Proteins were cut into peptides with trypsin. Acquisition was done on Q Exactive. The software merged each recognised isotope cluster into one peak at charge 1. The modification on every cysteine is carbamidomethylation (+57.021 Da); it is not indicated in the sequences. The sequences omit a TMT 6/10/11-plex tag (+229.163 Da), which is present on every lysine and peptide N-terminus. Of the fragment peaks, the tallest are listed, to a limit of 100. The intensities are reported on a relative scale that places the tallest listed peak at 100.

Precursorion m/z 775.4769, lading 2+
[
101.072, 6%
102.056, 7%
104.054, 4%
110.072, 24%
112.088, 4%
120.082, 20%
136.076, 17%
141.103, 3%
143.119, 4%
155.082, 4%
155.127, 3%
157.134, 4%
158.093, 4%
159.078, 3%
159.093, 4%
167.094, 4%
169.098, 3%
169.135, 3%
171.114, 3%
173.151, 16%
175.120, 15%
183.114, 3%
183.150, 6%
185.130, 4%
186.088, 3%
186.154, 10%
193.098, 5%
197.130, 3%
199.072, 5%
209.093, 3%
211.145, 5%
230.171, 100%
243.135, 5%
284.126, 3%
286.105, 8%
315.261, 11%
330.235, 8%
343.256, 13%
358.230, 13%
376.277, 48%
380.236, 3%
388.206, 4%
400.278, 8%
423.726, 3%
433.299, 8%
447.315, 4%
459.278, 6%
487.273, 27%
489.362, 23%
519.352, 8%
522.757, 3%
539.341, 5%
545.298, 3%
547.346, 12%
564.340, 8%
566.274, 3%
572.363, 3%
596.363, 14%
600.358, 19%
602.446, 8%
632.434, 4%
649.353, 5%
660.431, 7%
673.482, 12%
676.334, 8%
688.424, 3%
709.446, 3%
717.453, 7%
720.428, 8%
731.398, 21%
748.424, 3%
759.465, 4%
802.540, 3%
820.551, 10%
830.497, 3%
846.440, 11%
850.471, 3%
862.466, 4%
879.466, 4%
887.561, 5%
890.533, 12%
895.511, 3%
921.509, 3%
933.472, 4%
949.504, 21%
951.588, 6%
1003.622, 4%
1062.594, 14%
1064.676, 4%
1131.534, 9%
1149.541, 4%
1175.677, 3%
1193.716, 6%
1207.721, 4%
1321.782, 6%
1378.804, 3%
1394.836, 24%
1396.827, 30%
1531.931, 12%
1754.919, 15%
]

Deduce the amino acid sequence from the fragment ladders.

Charge 2+ and m/z 775.4769 put the neutral mass of the precursor at 1548.939 Da.

y series, read from the C-terminus, beginning at water plus a proton (19.018):
y1 376.277: +357.259 = K(+229.16)
y2 433.299: +57.022 = G
y3 564.340: +131.041 = M
y? 720.428: +156.088 = perhaps R, or G + V (order unknown)
y? 890.533: +170.105 = perhaps A + V, or G + L/I (order unknown)
y? 1003.622: +113.089 = L/I
y? 1207.721: +204.099 = perhaps F + G (order unknown)
Whole peptide (MH+) minus the last y ion: 342.23 = L/I with the terminal +229.16

b ladder, starting at 1.007 for a proton, read from the N-terminus:
b1 343.256: +342.249 = L/I with the terminal +229.16
b2 400.278: +57.022 = G
b3 547.346: +147.068 = F
b4 660.431: +113.085 = L/I
b5 717.453: +57.022 = G
b7 887.561: +170.108 = perhaps A + V, or G + L/I (order unknown)

Between the cleavages of b 717.453 and y 720.428, by the precursor mass: 113.07 = L/I
Between the cleavages of b 887.561 and y 720.428, by the precursor mass: 57.04 = G
Between the cleavages of b 887.561 and y 564.340, by the precursor mass: 99.05 = V

IGFIGLGVMGK matches; calculated mass 1548.947 Da. The steps do not tell L from I, so the letters chosen there are not shown by the ladders.

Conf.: 0.99
Fragment ions: tag ion = 230.171, y1 = 376.277, F immonium = 120.082, b1 = 343.256, b3 = 547.346, y7 = 890.533, a1 = 315.261, y3 = 564.340, b2 = 400.278, y2 = 433.299, y5 = 720.428, a3 = 519.352, b4 = 660.431, b5 = 717.453, b7 = 887.561, M immonium = 104.054, a4 = 632.434, y10 = 1207.721, y8 = 1003.622